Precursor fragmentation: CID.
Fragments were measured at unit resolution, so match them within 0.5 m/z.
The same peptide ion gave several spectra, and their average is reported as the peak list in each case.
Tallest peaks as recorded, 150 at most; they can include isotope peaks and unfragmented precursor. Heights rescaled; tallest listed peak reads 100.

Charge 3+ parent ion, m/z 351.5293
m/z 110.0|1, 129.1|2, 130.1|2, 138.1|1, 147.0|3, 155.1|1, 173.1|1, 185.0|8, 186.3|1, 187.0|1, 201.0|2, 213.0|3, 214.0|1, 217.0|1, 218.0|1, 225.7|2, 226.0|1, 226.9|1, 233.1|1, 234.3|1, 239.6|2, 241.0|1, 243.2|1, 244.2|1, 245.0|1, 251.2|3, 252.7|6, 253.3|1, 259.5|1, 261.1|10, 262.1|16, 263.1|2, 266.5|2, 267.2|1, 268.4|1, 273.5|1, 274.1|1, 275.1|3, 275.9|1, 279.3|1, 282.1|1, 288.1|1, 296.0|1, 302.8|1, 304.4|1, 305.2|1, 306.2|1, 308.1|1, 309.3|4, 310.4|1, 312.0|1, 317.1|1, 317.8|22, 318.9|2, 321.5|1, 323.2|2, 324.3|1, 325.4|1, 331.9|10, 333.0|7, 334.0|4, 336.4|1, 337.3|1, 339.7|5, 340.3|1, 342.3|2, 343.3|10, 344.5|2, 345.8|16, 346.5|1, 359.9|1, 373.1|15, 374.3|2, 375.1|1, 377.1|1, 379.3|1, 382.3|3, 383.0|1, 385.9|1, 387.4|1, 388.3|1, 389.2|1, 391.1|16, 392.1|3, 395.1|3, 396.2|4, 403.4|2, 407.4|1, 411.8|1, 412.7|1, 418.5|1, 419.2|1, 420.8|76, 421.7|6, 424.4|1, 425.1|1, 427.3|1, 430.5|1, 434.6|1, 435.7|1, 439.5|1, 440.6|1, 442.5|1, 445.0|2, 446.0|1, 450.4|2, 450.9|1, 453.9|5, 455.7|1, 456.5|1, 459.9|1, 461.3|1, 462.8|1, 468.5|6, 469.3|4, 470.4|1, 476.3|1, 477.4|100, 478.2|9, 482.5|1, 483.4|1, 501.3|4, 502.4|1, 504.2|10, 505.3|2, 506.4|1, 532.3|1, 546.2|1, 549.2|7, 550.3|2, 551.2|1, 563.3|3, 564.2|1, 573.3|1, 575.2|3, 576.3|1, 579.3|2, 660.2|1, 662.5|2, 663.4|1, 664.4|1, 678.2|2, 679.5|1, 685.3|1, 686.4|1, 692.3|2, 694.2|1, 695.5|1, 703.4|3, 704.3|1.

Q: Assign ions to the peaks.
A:
- y1 +K, 147.0
- y2 +D, 262.1
- y3 +E, 391.1
- y4 +L, 504.2
- y4++, 252.7
- y5 +A, 575.2
- y6 +Q, 703.4
- y7++ +H, 420.8
- y8++ +I, 477.4
- b2 +VI, 213.0
- b5 +HQA, 549.2
- b6++ +L, 331.9
- b7++ +E, 396.2
- y3-H2O, 373.1
- y6-H2O++, 343.3
- parent-H2O+++, 345.8
- y3-H2O iso1, 374.3
- y3 iso1, 392.1
- y4 iso1, 505.3
- b5 iso1, 550.3
- y5 iso1, 576.3
- y6 iso1, 704.3

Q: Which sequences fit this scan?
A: VIHQALEDK - very strong